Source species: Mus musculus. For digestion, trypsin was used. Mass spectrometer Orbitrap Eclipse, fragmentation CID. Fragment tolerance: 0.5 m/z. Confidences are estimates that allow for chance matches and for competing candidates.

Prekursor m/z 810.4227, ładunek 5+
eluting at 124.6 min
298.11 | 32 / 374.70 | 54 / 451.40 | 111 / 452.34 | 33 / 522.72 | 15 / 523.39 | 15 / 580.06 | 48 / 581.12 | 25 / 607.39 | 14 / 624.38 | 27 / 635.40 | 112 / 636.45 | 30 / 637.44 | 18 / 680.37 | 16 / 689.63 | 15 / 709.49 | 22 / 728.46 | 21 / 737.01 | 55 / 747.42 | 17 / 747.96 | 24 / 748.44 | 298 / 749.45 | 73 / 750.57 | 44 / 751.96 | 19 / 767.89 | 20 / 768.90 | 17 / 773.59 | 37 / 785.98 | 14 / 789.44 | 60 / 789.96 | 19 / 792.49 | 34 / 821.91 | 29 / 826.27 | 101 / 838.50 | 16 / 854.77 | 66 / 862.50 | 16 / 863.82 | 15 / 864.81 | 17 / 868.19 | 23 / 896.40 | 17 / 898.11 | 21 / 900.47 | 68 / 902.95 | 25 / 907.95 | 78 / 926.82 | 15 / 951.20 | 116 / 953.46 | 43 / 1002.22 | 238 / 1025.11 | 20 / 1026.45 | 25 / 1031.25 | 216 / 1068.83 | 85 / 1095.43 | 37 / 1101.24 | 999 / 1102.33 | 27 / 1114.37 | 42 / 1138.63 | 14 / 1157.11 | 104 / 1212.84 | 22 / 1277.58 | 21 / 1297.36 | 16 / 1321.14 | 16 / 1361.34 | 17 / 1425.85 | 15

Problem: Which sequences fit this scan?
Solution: {"(tmtpro)-C(cam)GLLPISPEALSLGDVAYHDYHGILVDEEEK(tmtpro)": 0.99}

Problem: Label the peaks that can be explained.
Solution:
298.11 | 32 [n/a] / 374.70 | 54 [n/a] / 451.40 | 111 [y1] / 452.34 | 33 [y1 13C] / 522.72 | 15 [n/a] / 523.39 | 15 [n/a] / 580.06 | 48 [n/a] / 581.12 | 25 [n/a] / 607.39 | 14 [n/a] / 624.38 | 27 [n/a] / 635.40 | 112 [b3] / 636.45 | 30 [b3 13C] / 637.44 | 18 [n/a] / 680.37 | 16 [n/a] / 689.63 | 15 [n/a] / 709.49 | 22 [y3] / 728.46 | 21 [n/a] / 737.01 | 55 [y10²⁺] / 747.42 | 17 [n/a] / 747.96 | 24 [n/a] / 748.44 | 298 [b4] / 749.45 | 73 [b4 13C] / 750.57 | 44 [n/a] / 751.96 | 19 [n/a] / 767.89 | 20 [n/a] / 768.90 | 17 [n/a] / 773.59 | 37 [n/a] / 785.98 | 14 [n/a] / 789.44 | 60 [n/a] / 789.96 | 19 [n/a] / 792.49 | 34 [n/a] / 821.91 | 29 [n/a] / 826.27 | 101 [n/a] / 838.50 | 16 [n/a] / 854.77 | 66 [n/a] / 862.50 | 16 [n/a] / 863.82 | 15 [n/a] / 864.81 | 17 [n/a] / 868.19 | 23 [n/a] / 896.40 | 17 [n/a] / 898.11 | 21 [n/a] / 900.47 | 68 [n/a] / 902.95 | 25 [n/a] / 907.95 | 78 [n/a] / 926.82 | 15 [n/a] / 951.20 | 116 [n/a] / 953.46 | 43 [y5] / 1002.22 | 238 [y24³⁺] / 1025.11 | 20 [n/a] / 1026.45 | 25 [n/a] / 1031.25 | 216 [y25³⁺] / 1068.83 | 85 [y26³⁺] / 1095.43 | 37 [n/a] / 1101.24 | 999 [y27³⁺] / 1102.33 | 27 [n/a] / 1114.37 | 42 [n/a] / 1138.63 | 14 [n/a] / 1157.11 | 104 [b29³⁺] / 1212.84 | 22 [n/a] / 1277.58 | 21 [n/a] / 1297.36 | 16 [n/a] / 1321.14 | 16 [n/a] / 1361.34 | 17 [n/a] / 1425.85 | 15 [n/a]